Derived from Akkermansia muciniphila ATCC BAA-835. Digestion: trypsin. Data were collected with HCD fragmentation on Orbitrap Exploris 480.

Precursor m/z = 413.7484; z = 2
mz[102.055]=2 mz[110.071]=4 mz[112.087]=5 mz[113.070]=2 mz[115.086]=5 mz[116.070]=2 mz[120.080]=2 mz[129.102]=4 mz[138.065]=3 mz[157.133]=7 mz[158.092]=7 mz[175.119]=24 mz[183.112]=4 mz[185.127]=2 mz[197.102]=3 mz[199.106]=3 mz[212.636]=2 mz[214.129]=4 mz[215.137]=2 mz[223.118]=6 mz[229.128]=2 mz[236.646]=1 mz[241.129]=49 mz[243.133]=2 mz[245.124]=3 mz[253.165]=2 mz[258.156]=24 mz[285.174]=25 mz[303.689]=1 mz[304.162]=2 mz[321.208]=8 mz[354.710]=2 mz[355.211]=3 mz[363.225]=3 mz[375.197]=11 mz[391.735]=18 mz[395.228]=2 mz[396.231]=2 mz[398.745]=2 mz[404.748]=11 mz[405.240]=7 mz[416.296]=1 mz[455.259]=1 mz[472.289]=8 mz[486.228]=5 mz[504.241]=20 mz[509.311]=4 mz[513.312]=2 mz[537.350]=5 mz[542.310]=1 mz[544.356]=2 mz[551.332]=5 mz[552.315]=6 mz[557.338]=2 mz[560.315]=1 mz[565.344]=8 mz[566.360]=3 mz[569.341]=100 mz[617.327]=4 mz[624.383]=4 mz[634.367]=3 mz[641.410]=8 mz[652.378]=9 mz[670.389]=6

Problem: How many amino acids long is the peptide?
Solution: 7 residues in total.

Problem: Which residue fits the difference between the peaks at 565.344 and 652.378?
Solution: The step is 87.034; serine (S) has residue mass 87.032 and matches it.

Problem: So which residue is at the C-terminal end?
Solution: R, arginine.

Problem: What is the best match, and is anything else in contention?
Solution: TRPPLSR
Estimated confidence: almost certain

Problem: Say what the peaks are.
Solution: 175.12 -> y1, 472.29 -> y4, 236.65 -> y4++, 569.34 -> y5, 285.17 -> y5++, 363.23 -> y6++, 258.16 -> b2, 355.21 -> b3, 565.34 -> b5, 652.38 -> b6, 158.09 -> y1-NH3, 245.12 -> y2-NH3, 455.26 -> y4-NH3, 551.33 -> y5-H2O, 552.32 -> y5-NH3, 354.71 -> y6-NH3++, 241.13 -> b2-NH3, 634.37 -> b6-H2O, 537.35 -> a5, 624.38 -> a6, 404.75 -> p-H2O++, 395.23 -> internal PPLS, 112.09 -> Imm-R-NH3

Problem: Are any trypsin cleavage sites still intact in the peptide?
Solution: It has none.

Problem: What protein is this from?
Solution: Tyrosine--tRNA ligase (Amuc_0140, B2ULU0), residues 87 to 93.